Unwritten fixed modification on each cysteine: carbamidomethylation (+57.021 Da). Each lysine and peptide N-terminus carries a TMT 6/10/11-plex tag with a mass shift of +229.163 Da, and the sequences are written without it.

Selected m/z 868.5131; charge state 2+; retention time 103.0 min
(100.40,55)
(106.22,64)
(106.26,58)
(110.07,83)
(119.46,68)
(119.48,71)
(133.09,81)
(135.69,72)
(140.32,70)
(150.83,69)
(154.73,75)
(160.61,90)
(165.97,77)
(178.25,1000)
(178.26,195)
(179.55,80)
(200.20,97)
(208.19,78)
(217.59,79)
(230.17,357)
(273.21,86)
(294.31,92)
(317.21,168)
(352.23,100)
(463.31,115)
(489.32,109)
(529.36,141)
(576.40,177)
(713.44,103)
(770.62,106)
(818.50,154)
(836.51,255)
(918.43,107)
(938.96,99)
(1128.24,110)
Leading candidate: SVLM[+15.9949]EIQNLSK
Confidence in the match: 99%
Formula: C70[13C]8H136N16[15N]2O23S; Calculated mass: 1734.9956 Da; Mass error: +9.3 ppm; Matched intensity: 29%; Source protein: Oligopeptide/dipeptide ABC transporter, ATPase subunit (Dhaf_0457, B8G201); Neutral mass: 1735.012 Da
Explained peaks:
mz,ion
230.17,cleaved tag
317.21,b1
463.31,y2
529.36,b3
576.40,y3
818.50,y5
836.51,parent-CH4SO 2+

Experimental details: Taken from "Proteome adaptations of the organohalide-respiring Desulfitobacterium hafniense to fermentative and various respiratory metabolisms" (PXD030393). Sample: Desulfitobacterium hafniense DCB-2. Sample conditions: strain: DCB-2; material: cells; extract: OFF-Gel peptide fraction; fraction: 05. Proteins were digested with trypsin. Instrument: Orbitrap Fusion Lumos, HCD.